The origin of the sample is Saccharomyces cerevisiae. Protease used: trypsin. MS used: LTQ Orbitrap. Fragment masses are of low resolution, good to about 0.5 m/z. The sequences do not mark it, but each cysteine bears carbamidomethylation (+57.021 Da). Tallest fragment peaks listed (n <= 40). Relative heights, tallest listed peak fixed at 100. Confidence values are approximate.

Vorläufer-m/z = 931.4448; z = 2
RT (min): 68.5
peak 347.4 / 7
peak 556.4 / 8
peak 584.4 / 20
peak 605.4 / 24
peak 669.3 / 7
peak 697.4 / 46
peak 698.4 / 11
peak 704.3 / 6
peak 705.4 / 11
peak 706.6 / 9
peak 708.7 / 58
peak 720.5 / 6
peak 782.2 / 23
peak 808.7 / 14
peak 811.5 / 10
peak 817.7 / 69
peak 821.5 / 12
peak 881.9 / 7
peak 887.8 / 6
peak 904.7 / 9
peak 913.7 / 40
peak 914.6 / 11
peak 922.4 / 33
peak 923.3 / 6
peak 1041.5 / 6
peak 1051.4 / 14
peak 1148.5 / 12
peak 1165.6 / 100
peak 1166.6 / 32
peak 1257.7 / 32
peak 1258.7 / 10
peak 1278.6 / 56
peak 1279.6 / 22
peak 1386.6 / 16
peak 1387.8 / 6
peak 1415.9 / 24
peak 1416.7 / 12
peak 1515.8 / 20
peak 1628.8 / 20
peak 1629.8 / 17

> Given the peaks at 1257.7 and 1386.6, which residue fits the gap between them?
gap=128.9; residue=glutamate (E); residue mass=129.0

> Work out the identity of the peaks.
347.4 is y3; 605.4 is y5; 720.5 is y6; 821.5 is y7; 1051.4 is y9; 1165.6 is y10; 1278.6 is y11; 1415.9 is y12; 708.7 is y12++; 782.2 is y13++; 817.7 is y14++; 881.9 is y15++; 584.4 is b5; 697.4 is b6; 811.5 is b7; 1041.5 is b9; 1257.7 is b11; 1386.6 is b12; 1515.8 is b13; 1628.8 is b14; 1148.5 is y10-NH3; 556.4 is a5; 669.3 is a6; 698.4 is b6 isotope; 1166.6 is y10 isotope; 1258.7 is b11 isotope; 1279.6 is y11 isotope; 1387.8 is b12 isotope; 1416.7 is y12 isotope; 1629.8 is b14 isotope

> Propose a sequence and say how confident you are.
VEAFHINETTDEEISK
Assignment confidence: very strong, 99%

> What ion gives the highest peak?
The peak at m/z 1165.6 is assigned to y10, which represents the last 10 residues (NETTDEEISK), charge 1+.

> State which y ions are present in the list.
y3, y5, y6, y7, y9, y10, y11, y12, y13, y14 and y15.